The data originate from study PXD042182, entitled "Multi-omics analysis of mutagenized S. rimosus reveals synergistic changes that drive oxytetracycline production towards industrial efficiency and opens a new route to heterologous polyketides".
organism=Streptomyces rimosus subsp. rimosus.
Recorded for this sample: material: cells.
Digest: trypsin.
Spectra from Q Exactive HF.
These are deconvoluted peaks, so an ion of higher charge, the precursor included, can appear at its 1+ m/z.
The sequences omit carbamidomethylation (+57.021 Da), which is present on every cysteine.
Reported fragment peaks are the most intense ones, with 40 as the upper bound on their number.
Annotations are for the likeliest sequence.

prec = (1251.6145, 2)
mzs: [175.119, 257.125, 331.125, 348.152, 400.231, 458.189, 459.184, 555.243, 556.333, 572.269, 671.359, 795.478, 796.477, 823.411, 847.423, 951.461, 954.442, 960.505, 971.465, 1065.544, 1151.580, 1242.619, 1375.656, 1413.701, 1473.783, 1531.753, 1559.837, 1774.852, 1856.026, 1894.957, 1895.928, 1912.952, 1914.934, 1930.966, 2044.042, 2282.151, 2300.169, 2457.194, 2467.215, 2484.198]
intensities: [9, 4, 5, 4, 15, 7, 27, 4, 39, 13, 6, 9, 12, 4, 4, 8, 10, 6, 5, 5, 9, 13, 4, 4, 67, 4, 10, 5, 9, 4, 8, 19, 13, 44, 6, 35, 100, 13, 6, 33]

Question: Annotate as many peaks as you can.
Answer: 2300.169 [y21+]; 1473.783 [y13+]; 1930.966 [y18+]; 556.333 [y4+]; 2282.151 [y21-H2O+]; 459.184 [b4+]; 1912.952 [y18-H2O+]; 400.231 [y3+]; 572.269 [b5+]; 1242.619 [parent-H2O++]; 954.442 [y9-NH3+]; 175.119 [y1+]; 458.189 [int PTSGD]; 2044.042 [y19+]; 671.359 [y5+]; 331.125 [b3+]; 971.465 [y9+]; 555.243 [b5-NH3+]; 257.125 [int QQ]; 1531.753 [b14+]

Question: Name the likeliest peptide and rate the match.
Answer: SDQQIPTSGDIYLIGGGEDRPQR
How sure: secure, 99%

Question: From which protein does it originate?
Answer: Lipid II isoglutaminyl synthase (glutamine-hydrolyzing) subunit GatD (cobB4, A0ABY3ZCR1), residues 46 to 68.

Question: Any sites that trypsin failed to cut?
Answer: Missed sites: 0.